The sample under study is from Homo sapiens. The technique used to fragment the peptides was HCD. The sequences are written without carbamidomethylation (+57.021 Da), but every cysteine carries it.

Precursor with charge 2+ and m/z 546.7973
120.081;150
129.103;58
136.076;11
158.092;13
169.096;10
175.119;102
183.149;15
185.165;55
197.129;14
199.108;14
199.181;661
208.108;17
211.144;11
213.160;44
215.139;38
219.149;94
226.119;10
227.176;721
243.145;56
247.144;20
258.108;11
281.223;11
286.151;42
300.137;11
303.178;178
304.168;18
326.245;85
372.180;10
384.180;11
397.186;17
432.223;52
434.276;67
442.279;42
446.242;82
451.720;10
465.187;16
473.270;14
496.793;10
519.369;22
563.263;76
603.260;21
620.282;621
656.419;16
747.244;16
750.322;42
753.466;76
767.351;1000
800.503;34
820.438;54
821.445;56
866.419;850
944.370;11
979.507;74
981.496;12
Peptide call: LLVFGMEQR
Posterior probability: 99%
Order not fixed by the main ion series: none
Labelled peaks:
- y1 +R, 175.119
- y2 +Q, 303.178
- y3 +E, 432.223
- y4 +M, 563.263
- y5 +G, 620.282
- y6 +F, 767.351
- y6++, 384.180
- y7 +V, 866.419
- y8 +L, 979.507
- b2 +LL, 227.176
- b3 +V, 326.245
- y1-NH3, 158.092
- y2-NH3, 286.151
- y5-NH3, 603.260
- y6-NH3, 750.322
- a2, 199.181
- internal LV-CO, 185.165
- internal LV, 213.160
- internal VF-CO, 219.149
- internal VF, 247.144
- internal EQ, 258.108
- internal VFG, 304.168
- imm. F, 120.081